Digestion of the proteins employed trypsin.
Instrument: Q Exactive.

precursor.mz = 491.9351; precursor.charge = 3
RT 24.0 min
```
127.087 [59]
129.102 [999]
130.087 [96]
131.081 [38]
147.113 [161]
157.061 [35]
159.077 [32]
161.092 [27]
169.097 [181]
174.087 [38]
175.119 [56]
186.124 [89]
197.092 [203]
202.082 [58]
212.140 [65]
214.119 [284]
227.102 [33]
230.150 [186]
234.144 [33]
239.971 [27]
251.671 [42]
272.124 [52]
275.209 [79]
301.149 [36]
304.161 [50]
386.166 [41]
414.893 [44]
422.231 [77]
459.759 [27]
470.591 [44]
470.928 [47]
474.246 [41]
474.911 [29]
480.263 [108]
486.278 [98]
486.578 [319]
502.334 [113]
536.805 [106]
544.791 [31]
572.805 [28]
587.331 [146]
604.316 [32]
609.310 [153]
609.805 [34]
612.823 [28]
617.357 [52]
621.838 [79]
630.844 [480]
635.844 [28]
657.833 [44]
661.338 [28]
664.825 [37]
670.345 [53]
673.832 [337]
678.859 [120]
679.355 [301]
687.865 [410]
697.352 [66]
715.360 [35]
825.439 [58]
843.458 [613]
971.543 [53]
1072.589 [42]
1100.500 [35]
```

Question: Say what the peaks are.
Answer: y1 = 147.113 | y2 = 275.209 | y5 = 502.334 | y5++ = 251.671 | y6 = 617.357 | y8 = 843.458 | y8++ = 422.231 | y9 = 971.543 | y9++ = 486.278 | y10 = 1072.589 | y10++ = 536.805 | y11++ = 587.331 | y12++ = 630.844 | y13++ = 687.865 | b2 = 214.119 | b3 = 301.149 | y1-H2O = 129.102 | y1-NH3 = 130.087 | y8-H2O = 825.439 | y12-H2O++ = 621.838 | y13-H2O++ = 678.859 | y13-NH3++ = 679.355 | b2-NH3 = 197.092 | a2 = 186.124 | internal NS-CO = 174.087 | internal NS = 202.082 | internal TK-H2O = 212.140 | internal PE = 227.102 | internal TK = 230.150

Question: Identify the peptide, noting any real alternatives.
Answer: VNSTTKPEDGGLKK
Certainty: confident, 99%

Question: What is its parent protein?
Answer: DDB1- and CUL4-associated factor 1 (DCAF1, Q9Y4B6, Homo sapiens), residues 253 to 266.

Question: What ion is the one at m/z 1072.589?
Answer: The peak at m/z 1072.589 is y10: the last 10 residues (TKPEDGGLKK), charge 1+.

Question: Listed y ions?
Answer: y1, y2, y5, y6, y8, y9, y10, y11, y12 and y13.

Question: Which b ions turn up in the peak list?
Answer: b2 and b3.